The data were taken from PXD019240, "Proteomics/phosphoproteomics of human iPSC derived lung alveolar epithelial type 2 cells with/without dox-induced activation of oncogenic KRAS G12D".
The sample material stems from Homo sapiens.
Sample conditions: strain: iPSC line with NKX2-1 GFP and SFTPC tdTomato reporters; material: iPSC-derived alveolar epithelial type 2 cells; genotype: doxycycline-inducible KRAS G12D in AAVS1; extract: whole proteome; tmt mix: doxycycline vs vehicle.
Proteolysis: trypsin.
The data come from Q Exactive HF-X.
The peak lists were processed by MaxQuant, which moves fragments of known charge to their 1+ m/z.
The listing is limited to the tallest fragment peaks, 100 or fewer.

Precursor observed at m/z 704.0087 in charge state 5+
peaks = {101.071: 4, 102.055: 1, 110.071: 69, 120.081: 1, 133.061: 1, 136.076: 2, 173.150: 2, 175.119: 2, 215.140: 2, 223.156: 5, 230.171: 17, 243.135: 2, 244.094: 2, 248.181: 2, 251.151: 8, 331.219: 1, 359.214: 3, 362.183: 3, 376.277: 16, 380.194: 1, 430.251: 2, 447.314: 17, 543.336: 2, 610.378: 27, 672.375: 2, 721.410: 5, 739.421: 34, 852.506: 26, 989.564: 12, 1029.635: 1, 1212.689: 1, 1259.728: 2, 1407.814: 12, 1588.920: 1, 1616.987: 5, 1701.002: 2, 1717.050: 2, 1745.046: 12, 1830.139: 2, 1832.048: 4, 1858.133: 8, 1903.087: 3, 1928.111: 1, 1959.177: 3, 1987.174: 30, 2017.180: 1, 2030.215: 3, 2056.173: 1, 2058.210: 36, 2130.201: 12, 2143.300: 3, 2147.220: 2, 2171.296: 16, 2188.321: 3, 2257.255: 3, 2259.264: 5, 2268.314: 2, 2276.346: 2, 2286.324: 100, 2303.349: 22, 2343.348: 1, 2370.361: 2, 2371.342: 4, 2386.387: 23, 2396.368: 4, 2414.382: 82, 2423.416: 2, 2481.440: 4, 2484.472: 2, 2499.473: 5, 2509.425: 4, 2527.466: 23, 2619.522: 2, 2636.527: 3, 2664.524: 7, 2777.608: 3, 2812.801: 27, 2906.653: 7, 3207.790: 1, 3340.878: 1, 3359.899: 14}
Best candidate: [TMT6plex]-EALEK[TMT6plex]TEK[TMT6plex]QLEAIDQLHLEYAK[TMT6plex] (99%)
Protein's organism: Homo sapiens
Order taken from the database: T6-E7
What each peak is: 101.071 is Q immonium, 102.055 is E immonium, 110.071 is H immonium, 136.076 is Y immonium, 215.140 is internal LE-CO, 223.156 is internal LH-CO, 230.171 is whole tag, 243.135 is internal LE, 244.094 is internal DQ, 251.151 is internal LH, 331.219 is a1, 359.214 is b1, 362.183 is internal HLE-H2O, 376.277 is y1, 380.194 is internal HLE, 430.251 is b2, 447.314 is y2, 543.336 is b3, 610.378 is y3, 672.375 is b4, 721.410 is y4-H2O, 739.421 is y4, 852.506 is y5, 989.564 is y6, 1029.635 is b5, 1212.689 is y8-H2O, 1259.728 is b7, 1616.987 is b8, 1717.050 is a9, 1745.046 is b9, 1830.139 is a10, 1858.133 is b10, 1959.177 is a11, 1987.174 is b11, 2030.215 is a12, 2058.210 is b12, 2143.300 is a13, 2171.296 is b13, 2268.314 is b14-H2O, 2286.324 is b14, 2386.387 is a15, 2396.368 is b15-H2O, 2414.382 is b15, 2499.473 is a16, 2527.466 is b16, 2636.527 is a17, 2664.524 is b17, 2777.608 is b18, 2906.653 is b19